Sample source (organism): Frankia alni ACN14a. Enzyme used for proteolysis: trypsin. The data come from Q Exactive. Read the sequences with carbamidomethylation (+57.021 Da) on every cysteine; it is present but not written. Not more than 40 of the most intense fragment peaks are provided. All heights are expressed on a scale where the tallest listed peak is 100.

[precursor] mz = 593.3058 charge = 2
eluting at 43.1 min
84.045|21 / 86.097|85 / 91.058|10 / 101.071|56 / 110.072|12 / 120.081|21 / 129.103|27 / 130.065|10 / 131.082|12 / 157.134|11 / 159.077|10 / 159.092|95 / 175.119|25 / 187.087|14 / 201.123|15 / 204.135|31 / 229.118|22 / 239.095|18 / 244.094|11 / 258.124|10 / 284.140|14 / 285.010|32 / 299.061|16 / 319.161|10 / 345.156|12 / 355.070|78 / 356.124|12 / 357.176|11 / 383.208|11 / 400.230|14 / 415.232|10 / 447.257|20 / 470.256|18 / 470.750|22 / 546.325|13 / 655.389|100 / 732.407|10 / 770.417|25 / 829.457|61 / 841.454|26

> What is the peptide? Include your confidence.
SAWADPAQALR [0.99]

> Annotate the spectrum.
y1 (175.119); y6 (655.389); y7 (770.417); y8 (841.454); b2 (159.077); b3 (345.156); a2 (131.082); imm Q-NH3 (84.045); imm L/I (86.097); imm Q (101.071); imm W (159.092)

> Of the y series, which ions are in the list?
y1, y6, y7 and y8.

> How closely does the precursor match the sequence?
theoretical_mz=593.3042; error=+2.7 ppm.